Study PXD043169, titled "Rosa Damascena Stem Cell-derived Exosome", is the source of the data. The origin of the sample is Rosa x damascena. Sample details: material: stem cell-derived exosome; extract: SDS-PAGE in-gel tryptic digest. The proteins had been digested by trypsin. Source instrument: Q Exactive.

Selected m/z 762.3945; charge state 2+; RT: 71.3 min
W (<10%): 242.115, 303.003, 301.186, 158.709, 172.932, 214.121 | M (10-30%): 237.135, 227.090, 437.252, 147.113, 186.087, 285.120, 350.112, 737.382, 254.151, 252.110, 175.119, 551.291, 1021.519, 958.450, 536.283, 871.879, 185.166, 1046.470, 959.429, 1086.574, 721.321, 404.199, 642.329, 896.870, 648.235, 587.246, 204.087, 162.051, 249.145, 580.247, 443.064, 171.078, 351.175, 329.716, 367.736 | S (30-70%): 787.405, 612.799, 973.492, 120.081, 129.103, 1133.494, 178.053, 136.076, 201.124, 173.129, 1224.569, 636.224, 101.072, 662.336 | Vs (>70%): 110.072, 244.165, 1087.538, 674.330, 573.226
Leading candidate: TVVHNWLGGGVC[Carbamidomethyl]PK [99%]
Share of listed intensity explained: 51%
Bonds covered: 10 of 13
Source protein: Beta-hexosaminidase (RchiOBHm_Chr1g0365681, A0A2P6SK26)
Protein positions: 390-403
Neutral mass: 1522.774 Da
Order taken from the database: T1-V2
Fragment assignments: imm(H) at 110.072; y1-H2O at 129.103; y1 at 147.113; a2 at 173.129; b2 at 201.124; internal VH at 237.135; y2 at 244.165; internal HN at 252.110; internal VHN at 351.175; y3 at 404.199; b4 at 437.252; b5 at 551.291; y11 2+ at 612.799; y12 2+ at 662.336; y7 at 674.330; b6 at 737.382; y8 at 787.405; y9 at 973.492; b10 at 1021.519; y10 at 1087.538